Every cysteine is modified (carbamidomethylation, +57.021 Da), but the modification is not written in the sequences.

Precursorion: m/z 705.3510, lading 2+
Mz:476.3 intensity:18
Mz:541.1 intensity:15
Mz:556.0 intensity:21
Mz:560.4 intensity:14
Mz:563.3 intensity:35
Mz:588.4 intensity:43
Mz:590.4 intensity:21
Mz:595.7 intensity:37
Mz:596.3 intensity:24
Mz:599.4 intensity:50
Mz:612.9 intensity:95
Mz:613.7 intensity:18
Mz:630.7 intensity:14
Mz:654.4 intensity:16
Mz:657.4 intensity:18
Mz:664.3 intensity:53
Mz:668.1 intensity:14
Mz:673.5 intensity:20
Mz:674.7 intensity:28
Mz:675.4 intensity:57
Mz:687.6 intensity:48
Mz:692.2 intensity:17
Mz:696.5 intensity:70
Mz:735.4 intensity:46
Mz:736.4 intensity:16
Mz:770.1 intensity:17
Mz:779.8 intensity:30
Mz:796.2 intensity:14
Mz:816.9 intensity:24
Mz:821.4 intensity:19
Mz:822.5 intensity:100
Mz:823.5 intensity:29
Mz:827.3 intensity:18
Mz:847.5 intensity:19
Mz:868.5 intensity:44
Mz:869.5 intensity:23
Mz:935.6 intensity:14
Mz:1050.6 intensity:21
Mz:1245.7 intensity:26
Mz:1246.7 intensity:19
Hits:
- VLM[+15.9949]DLSATSNTGGK - 0.99
Chemical formula: C57H100N16O23S; Monoisotopic mass: 1408.6868 Da; Mass error: +0.5 ppm; Intensity explained: 53%; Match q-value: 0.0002
Annotation:
m/z 476.3: y5
m/z 563.3: y6
m/z 664.3: y7
m/z 735.4: y8
m/z 822.5: y9
m/z 935.6: y10
m/z 1050.6: y11
m/z 599.4: y12++
m/z 588.4: b5
m/z 675.4: b6
m/z 847.5: b8
m/z 657.4: b6-H2O
m/z 1245.7: b13-H2O
m/z 560.4: a5
m/z 696.5: precursor-H2O++
m/z 736.4: y8 isotope
m/z 823.5: y9 isotope
m/z 1246.7: b13-H2O isotope

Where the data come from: The sample was sourced from Chlamydomonas reinhardtii. The sample: run type: fraction series; strain: UTEX 2337 (cell wall-less); material: whole cells; extract: nuclear extract (CelLytic PN kit); method: size exclusion fractionation (BioSep-SEC-s4000), Orbitrap Fusion; fraction: 27. Proteolysis: trypsin. Fragment masses are of low resolution, good to about 0.5 m/z.